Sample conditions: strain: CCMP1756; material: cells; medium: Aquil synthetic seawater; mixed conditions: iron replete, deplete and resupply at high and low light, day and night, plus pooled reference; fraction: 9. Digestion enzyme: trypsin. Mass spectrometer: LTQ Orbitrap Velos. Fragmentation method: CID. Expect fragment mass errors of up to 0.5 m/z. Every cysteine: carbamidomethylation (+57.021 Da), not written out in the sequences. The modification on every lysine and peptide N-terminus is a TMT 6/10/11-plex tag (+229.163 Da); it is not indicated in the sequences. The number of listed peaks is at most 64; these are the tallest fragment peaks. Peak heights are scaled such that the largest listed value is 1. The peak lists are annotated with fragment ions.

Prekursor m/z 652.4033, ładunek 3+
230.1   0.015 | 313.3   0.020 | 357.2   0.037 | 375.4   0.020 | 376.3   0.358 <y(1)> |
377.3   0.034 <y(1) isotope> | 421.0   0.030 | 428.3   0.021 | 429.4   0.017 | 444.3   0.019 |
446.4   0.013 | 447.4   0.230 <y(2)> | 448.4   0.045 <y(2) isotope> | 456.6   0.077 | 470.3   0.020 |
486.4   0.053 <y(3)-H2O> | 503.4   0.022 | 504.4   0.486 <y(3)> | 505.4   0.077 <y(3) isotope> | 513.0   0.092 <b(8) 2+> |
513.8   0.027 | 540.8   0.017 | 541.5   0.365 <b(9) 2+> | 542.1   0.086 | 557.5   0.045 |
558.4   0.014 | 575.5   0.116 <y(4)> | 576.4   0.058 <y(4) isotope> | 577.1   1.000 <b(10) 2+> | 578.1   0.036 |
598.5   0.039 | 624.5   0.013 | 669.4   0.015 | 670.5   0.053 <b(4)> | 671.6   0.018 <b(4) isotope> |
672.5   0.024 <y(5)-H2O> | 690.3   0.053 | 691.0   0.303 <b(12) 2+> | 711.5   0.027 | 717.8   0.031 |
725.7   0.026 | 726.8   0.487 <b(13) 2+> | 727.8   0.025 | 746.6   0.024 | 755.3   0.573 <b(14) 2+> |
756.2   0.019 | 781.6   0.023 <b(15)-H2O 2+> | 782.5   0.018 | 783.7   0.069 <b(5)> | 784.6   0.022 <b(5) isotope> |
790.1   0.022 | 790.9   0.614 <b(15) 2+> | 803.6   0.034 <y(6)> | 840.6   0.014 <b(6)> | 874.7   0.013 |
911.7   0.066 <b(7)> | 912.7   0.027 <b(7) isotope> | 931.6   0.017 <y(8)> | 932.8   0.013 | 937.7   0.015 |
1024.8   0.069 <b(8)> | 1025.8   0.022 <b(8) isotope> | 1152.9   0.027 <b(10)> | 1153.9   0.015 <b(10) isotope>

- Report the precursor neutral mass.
  With 1.00728 as the proton mass, (m/z − 1.00728) × 3 = 1954.188 Da.

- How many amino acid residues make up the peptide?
  Residue count: 16.

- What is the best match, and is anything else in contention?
  DVLLLGALGALDAGAK
Confidence: 0.99
Alternatives: none close

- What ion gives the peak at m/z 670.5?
  The signal at m/z 670.5 corresponds to b(4), namely the first 4 residues (DVLL), charge 1+.

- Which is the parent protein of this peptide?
  Uncharacterized protein (PECAL_6P07180, A0A8J2T0N3), residues 260 to 275.

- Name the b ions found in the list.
  b4, b5, b6, b7, b8, b9, b10, b12, b13, b14 and b15.